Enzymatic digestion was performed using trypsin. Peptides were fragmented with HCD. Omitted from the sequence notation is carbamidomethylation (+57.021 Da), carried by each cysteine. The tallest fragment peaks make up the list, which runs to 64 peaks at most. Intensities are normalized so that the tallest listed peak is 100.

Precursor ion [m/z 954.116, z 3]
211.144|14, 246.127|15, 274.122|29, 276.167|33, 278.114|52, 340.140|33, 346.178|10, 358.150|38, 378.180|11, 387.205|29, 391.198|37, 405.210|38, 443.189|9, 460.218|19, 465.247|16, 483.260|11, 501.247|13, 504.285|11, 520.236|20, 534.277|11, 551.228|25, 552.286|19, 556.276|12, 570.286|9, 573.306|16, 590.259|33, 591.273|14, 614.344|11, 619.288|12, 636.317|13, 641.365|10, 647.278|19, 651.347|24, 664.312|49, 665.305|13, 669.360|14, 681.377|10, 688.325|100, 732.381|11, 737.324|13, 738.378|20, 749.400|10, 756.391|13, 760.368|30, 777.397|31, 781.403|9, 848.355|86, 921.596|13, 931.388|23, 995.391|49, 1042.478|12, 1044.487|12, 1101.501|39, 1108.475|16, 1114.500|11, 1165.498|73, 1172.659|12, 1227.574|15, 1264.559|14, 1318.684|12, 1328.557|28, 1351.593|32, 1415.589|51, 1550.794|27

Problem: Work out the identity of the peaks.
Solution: y2 +TR 276.167, y3 +E 405.210, y4 +D 520.236, y5 +A 591.273, y6 +P 688.325, y7 +C 848.355, y8 +M(ox) 995.391, y9 +L 1108.475, y10 +G 1165.498, y11 +Y 1328.557, y12 +S 1415.589, y20++ 1042.478, b2 +YN 278.114, b3 +L 391.198, b4 +C 551.228, b5 +I 664.312, b6 +I 777.397, y8-CH4SO 931.388, y10-CH4SO 1101.501, y11-CH4SO 1264.559, y12-CH4SO 1351.593, b6-NH3 760.368, a5 636.317, a6 749.400, int. IP 211.144, int. LC-CO 246.127, int. LC 274.122, int. LCI 387.205, int. PIGGGT 483.260, int. NLCI 501.247

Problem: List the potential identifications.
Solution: YNLCIIPIGGGTSVSYGLM(ox)CPADETR
Certainty: confident
Not ruled out: none

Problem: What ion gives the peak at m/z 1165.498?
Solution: What appears at m/z 1165.498 is y10, namely the last 10 residues (GLMCPADETR), charge 1+.

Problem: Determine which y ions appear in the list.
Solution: y2, y3, y4, y5, y6, y7, y8, y9, y10, y11, y12 and y20.

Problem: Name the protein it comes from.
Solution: Alkyldihydroxyacetonephosphate synthase, peroxisomal (AGPS, O00116), residues 228 to 253.

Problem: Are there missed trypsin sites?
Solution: There are none.